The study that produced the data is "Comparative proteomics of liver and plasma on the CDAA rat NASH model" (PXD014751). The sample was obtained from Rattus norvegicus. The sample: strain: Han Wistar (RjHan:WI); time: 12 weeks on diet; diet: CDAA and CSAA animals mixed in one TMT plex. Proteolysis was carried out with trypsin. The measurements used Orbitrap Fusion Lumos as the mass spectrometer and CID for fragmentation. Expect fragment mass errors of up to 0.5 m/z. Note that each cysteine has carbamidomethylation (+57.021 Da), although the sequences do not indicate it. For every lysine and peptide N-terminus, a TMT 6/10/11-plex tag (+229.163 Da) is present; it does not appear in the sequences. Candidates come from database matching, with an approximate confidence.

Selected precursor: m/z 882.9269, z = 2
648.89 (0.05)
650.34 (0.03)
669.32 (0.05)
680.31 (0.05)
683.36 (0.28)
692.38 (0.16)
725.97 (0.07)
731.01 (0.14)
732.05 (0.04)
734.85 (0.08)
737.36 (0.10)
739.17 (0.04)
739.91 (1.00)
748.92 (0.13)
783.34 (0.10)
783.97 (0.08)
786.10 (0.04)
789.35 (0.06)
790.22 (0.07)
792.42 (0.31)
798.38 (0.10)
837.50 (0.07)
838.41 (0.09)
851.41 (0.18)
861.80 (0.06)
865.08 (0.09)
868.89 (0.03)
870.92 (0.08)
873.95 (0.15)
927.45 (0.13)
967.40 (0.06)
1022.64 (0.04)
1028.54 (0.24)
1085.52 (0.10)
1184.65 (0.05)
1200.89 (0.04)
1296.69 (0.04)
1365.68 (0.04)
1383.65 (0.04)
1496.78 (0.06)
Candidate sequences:
* YYLEETGPNSISY	0.99
PTMs: only the fixed ones
Calculated monoisotopic mass: 1763.8457 Da
Error: -3.6 ppm
Matched intensity: 28%
Protein's organism: Rattus norvegicus
Neutral mass: 1763.839 Da
Termini: one end was not made by the enzyme
Order not shown by the fragments: Y1-L3, P8-N9, S12-Y13
Annotation: 1028.54 [b6]; 873.95 [precursor-H2O++]; 927.45 [b5]; 1085.52 [b7]; 737.36 [y7]; 798.38 [b4]; 838.41 [y8]; 967.40 [y9]; 1496.78 [b11]; 669.32 [b3]; 680.31 [y6]; 1365.68 [b10-H2O]; 1383.65 [b10]; 1296.69 [b9]